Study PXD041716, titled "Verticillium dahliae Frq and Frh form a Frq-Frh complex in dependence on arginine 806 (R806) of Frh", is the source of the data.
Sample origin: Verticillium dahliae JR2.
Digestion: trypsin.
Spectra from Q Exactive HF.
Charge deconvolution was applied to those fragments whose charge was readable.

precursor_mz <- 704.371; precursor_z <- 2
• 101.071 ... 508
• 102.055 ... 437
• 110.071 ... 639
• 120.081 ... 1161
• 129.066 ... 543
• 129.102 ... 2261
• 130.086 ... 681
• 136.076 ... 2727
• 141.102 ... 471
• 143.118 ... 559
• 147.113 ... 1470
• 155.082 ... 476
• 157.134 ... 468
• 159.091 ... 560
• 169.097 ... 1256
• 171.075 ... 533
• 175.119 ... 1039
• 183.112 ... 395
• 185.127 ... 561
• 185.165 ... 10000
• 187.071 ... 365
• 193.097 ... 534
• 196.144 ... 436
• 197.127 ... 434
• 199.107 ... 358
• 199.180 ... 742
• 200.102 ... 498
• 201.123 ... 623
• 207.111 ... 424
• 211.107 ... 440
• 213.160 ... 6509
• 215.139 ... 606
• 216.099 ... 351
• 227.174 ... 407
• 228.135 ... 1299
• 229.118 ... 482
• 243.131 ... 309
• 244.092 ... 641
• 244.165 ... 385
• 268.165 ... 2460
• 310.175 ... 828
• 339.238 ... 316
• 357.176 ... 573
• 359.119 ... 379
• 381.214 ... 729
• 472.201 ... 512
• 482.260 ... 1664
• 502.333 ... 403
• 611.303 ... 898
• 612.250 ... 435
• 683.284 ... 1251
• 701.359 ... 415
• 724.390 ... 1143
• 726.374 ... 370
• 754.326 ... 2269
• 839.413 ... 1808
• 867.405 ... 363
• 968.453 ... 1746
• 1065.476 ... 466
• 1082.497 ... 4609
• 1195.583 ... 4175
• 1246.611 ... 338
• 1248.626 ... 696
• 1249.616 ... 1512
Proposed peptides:
1. VIINEDLETAYK (prob. 0.99)
Chemical formula: C63H102N14O22
Bond coverage: 10 of 11
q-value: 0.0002
Protein's organism: Verticillium dahliae
Measured neutral mass: 1406.727 Da
Order not shown by the fragments: V1-I2
Fragment annotation: 185.165 [a2], 213.160 [b2], 1082.497 [y9], 1195.583 [y10], 136.076 [Imm-Y], 129.102 [y1-H2O], 839.413 [y7], 968.453 [y8], 482.260 [y4], 147.113 [y1], 228.135 [int IN], 724.390 [y6], 611.303 [y5], 310.175 [y2], 199.180 [int II-CO], 381.214 [y3], 130.086 [y1-NH3], 244.092 [int NE], 201.123 [int DL-CO], 215.139 [int LE-CO], 357.176 [int INE], 472.201 [int INED], 229.118 [int DL], 1065.476 [y9-NH3], 102.055 [Imm-E], 227.174 [int II], 359.119 [int NED], 216.099 [int NE-CO], 243.131 [int LE]